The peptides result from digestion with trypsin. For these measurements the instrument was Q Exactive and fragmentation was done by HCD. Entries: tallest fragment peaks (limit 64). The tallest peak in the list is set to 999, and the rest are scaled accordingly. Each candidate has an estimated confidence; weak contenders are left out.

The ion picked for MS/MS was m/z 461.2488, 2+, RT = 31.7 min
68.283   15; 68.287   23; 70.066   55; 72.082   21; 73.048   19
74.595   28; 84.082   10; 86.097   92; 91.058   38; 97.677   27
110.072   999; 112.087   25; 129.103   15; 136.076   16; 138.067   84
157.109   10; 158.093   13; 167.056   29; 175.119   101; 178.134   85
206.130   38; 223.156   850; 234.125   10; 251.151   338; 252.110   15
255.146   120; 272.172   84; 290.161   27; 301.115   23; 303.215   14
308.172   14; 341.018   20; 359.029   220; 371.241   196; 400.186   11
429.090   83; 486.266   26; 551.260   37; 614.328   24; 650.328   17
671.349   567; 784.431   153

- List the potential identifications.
  HIGQDVPR
P(correct): 99%

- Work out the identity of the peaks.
  70.066,imm. P
72.082,imm. V
86.097,imm. L/I
110.072,imm. H
112.087,imm. R-NH3
157.109,y1-H2O
158.093,y1-NH3
175.119,y1
223.156,a2
251.151,b2
255.146,y2-NH3
272.172,y2
290.161,b3-H2O
301.115,GQD internal
308.172,b3
371.241,y3
400.186,GQDV internal
486.266,y4
551.260,b5
614.328,y5
650.328,b6
671.349,y6
784.431,y7